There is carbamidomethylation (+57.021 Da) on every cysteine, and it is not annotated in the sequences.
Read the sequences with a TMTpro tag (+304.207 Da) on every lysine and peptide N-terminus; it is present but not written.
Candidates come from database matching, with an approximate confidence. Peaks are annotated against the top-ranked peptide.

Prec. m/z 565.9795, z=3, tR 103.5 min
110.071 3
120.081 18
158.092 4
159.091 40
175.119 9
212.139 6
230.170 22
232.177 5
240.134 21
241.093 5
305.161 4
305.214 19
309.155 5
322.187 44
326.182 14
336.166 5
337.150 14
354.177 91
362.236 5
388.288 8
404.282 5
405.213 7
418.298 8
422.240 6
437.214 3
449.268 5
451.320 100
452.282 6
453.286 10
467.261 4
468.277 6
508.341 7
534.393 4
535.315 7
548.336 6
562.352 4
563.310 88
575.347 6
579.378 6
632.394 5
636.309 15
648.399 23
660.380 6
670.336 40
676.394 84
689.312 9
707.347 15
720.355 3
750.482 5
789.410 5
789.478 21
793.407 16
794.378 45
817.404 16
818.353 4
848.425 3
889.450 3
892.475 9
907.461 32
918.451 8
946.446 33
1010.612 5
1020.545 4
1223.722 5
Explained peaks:
m/z 120.08: immonium F
m/z 158.09: y1-NH3
m/z 175.12: y1
m/z 305.16: y2-NH3
m/z 305.21: intact tag
m/z 322.19: y2
m/z 354.18: y6++
m/z 362.24: b1
m/z 437.21: y3
m/z 449.27: b2
m/z 535.32: a3
m/z 563.31: b3
m/z 636.31: y5
m/z 648.40: a4
m/z 676.39: b4
m/z 707.35: y6
m/z 789.48: b5
m/z 794.38: y7
m/z 889.45: y8-H2O
m/z 907.46: y8
m/z 1020.55: y9
Candidates:
1) GSNLLLSAAQDFR, probability 90%
PTMs: only the fixed ones
Calculated mass: 1694.9276 Da
Precursor mass error: -6.5 ppm
Explained intensity: 52%
Bonds covered: 11 of 12
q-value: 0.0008
Source protein: Soluble calcium-activated nucleotidase 1 (Cant1, Q8VCF1)
Location: 318-330
Order not shown by the fragments: A9-Q10

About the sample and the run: Biological source: Mus musculus. The sample: material: chondrocytes; extract: total protein (unenriched); fraction: 09. For digestion, trypsin was used. These spectra were measured on Orbitrap Fusion Lumos.